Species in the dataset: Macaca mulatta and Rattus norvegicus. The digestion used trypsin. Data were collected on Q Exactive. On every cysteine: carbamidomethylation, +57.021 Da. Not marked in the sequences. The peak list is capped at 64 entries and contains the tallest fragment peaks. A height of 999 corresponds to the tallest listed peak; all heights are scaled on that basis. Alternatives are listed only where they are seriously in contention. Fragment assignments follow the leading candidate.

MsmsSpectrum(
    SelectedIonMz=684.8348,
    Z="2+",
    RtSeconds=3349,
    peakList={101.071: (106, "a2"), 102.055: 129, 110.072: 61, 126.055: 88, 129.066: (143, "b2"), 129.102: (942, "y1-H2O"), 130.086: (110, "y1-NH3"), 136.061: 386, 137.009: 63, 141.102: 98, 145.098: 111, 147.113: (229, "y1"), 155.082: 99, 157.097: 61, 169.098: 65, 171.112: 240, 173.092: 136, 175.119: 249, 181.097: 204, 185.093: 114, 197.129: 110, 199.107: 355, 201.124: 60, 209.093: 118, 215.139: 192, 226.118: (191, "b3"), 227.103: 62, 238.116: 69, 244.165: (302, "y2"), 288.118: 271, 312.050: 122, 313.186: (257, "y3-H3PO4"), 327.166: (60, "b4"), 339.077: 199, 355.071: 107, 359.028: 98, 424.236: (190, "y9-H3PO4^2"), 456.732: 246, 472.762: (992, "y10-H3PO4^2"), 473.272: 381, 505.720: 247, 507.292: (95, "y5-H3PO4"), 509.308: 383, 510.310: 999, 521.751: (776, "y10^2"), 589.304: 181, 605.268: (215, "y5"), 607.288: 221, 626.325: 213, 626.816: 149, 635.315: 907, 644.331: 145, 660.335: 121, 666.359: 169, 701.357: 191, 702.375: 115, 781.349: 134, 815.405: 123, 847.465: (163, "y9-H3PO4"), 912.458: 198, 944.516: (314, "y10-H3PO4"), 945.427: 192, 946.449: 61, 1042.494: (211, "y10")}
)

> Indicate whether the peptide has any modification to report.
Yes, phosphorylation on S12.

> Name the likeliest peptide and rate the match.
  GAPTPPAATPPS[+79.9663]PK (confidence 0.95)

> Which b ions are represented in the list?
b2, b3 and b4.

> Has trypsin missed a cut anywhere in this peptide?
The peptide contains none.

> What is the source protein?
Nascent polypeptide associated complex subunit alpha (NACA, A0A1D5QEZ4, Macaca mulatta), residues 1037 to 1050.

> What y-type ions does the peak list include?
y1, y2, y5 and y10.